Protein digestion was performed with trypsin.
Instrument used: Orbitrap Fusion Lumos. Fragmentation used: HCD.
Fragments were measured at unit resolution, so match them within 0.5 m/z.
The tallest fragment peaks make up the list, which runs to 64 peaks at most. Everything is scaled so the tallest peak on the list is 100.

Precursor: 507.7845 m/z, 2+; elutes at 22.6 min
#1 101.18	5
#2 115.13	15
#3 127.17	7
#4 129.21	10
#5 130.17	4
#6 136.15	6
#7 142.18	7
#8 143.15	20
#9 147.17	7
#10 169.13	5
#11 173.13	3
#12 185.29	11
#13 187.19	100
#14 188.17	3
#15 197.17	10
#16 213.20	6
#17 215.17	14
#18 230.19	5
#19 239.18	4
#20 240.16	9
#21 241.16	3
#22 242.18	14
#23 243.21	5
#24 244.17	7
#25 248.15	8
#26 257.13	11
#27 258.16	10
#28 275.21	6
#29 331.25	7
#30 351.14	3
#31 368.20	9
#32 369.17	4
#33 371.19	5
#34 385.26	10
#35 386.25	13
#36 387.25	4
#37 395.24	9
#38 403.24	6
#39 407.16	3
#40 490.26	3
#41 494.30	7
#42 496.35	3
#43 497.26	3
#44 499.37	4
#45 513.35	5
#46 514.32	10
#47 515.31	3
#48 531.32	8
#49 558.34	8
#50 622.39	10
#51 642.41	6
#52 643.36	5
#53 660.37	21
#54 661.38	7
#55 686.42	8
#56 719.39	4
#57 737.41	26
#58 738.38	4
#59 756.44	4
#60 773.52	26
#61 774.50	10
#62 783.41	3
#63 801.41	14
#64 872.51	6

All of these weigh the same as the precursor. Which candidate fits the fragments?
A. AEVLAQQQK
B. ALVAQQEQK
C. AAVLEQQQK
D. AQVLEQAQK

Chosen: C (AAVLEQQQK). Matched fragment ions of the b and y series: 4 for A, 4 for B, 10 for C and 2 for D.

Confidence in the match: near certain
Peak identities:
| m/z | ion |
|---|---|
| 115.13 | a2 |
| 129.21 | y1-H2O |
| 143.15 | b2 |
| 147.17 | y1 |
| 242.18 | b3 |
| 257.13 | y2-H2O |
| 275.21 | y2 |
| 385.26 | y3-H2O |
| 386.25 | y3-NH3 |
| 403.24 | y3 |
| 514.32 | y4-NH3 |
| 515.31 | y4-NH3 M+1 |
| 531.32 | y4 |
| 642.41 | y5-H2O |
| 660.37 | y5 |
| 661.38 | y5 M+1 |
| 756.44 | y6-NH3 |
| 773.52 | y6 |
| 774.50 | y6 M+1 |
| 872.51 | y7 |